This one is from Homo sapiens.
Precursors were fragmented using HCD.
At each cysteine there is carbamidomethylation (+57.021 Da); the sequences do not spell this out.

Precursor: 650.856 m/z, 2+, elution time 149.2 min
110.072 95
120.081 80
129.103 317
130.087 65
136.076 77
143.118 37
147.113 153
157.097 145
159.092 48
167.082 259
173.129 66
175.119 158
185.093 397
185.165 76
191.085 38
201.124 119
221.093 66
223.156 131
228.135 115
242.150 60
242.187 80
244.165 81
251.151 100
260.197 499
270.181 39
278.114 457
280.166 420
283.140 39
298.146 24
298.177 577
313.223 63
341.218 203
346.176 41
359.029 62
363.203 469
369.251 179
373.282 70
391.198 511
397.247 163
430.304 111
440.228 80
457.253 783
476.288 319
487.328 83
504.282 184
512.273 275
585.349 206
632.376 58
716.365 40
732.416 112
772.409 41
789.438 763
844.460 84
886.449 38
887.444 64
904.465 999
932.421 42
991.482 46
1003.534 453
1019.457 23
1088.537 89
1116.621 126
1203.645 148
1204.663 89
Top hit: PSLVDGFKPGQR - 99%
Modified residues: none
Molecular formula: C58H93N17O17
Calculated mass: 1299.6935 Da
Precursor neutral mass: 1299.697 Da
Residues the ladder does not order: P9-Q11
Identified fragments: immonium F at 120.081 | a2 at 157.097 | b2-H2O at 167.082 | int SL-CO at 173.129 | y1 at 175.119 | b2 at 185.093 | int SL at 201.124 | a3 at 270.181 | b3-H2O at 280.166 | int PGQ at 283.140 | b3 at 298.177 | a4 at 369.251 | b4 at 397.247 | y4-NH3 at 440.228 | y4 at 457.253 | b5 at 512.273 | y5 at 585.349 | b7 at 716.365 | y6 at 732.416 | y7-NH3 at 772.409 | y7 at 789.438 | b8 at 844.460 | y8-H2O at 886.449 | y8-NH3 at 887.444 | y8 at 904.465 | y9 at 1003.534 | y10 at 1116.621 | y11 at 1203.645